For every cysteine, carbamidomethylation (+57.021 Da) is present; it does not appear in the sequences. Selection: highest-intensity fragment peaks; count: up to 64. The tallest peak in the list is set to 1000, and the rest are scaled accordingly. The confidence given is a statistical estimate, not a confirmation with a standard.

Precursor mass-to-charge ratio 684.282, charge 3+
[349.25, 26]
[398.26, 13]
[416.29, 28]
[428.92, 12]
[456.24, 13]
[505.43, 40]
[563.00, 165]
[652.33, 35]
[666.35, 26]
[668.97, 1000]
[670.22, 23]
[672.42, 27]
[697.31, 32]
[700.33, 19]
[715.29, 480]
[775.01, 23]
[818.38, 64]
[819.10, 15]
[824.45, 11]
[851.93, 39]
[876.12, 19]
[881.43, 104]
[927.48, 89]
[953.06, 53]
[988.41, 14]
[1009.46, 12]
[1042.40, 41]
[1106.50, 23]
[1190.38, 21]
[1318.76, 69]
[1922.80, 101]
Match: KGDDSPDPDDKGGDSTDSDK, probability 99%
Calculated mass: 2049.8247 Da
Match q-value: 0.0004
From protein: Uncharacterized protein (TNCV_844411, A0A8X7BLG6)
Taxon: Trichonephila clavipes
Stretches of unproven order: G2-D4, P6-D7, P8-D9, G13-D14, S15-D17, S18-K20
Matched peaks:
[349.25, 26] [y3]
[398.26, 13] [b4-H2O]
[416.29, 28] [b4]
[428.92, 12] [none]
[456.24, 13] [none]
[505.43, 40] [y10++]
[563.00, 165] [y11++]
[652.33, 35] [y6]
[666.35, 26] [none]
[668.97, 1000] [y13++]
[670.22, 23] [none]
[672.42, 27] [none]
[697.31, 32] [b7-H2O]
[700.33, 19] [none]
[715.29, 480] [b7]
[775.01, 23] [y15++]
[818.38, 64] [y16++]
[819.10, 15] [none]
[824.45, 11] [y8]
[851.93, 39] [b17++]
[876.12, 19] [none]
[881.43, 104] [y9]
[927.48, 89] [b9]
[953.06, 53] [none]
[988.41, 14] [none]
[1009.46, 12] [y10]
[1042.40, 41] [b10]
[1106.50, 23] [y11-H2O]
[1190.38, 21] [none]
[1318.76, 69] [none]
[1922.80, 101] [y19]

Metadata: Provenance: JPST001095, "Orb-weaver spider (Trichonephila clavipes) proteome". This one is from Trichonephila clavipes. Recorded for this sample: material: dragline silk. Enzyme used for proteolysis: trypsin. Mass spectrometer: LTQ Orbitrap. Fragment masses are of low resolution, good to about 0.5 m/z.